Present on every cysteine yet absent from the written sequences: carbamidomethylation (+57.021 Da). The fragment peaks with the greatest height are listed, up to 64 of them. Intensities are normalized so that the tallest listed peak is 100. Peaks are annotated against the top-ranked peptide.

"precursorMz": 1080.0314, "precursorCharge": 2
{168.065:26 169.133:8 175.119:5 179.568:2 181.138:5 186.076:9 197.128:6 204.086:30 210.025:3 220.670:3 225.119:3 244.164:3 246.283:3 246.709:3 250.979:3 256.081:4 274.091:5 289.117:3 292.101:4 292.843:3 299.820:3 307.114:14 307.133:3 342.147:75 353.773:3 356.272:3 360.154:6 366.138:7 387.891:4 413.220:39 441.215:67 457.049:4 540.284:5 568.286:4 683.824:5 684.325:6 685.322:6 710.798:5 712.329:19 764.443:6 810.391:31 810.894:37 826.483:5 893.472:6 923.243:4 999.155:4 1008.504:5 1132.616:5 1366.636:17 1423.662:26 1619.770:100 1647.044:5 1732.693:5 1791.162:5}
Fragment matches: 175.119 is y1, 764.443 is y6, 893.472 is y7, 1008.504 is y8, 1366.636 is y11, 683.824 is y11++, 1423.662 is y12, 712.329 is y12++, 1619.770 is y14, 810.391 is y14++, 342.147 is b3, 441.215 is b4, 540.284 is b5, 413.220 is a4, 169.133 is internal-VP-CO, 197.128 is internal-VP, 684.325 is y11++ M+1, 810.894 is y14++ M+1
Suggested sequence: (pyro)-QVMVVPVGPTCDEYAQKVR
Conf.: secure, 99%
Molecular formula: C94H151N25O29S2
Error: -3.2 ppm
Taxon: Homo sapiens
Precursor neutral mass: 2158.048 Da
Residues the ladder does not order: Q1-M3, P6-V7, P9-C11, Y14-V18

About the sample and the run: The sample derives from Homo sapiens. The study asks how the phosphatase POPX2 influences later stages of cancer metastasis, possibly through angiogenesis. The secretome of POPX2-knockdown and control MDA-MB-231 breast cancer cells was compared by SILAC quantitative proteomics, with three sample sets each split into fractions. Experimental condition: strain: MDA-MB-231; material: conditioned medium (secretome); method: SILAC, Q Exactive. Enzyme used for proteolysis: trypsin. Fragmentation: HCD.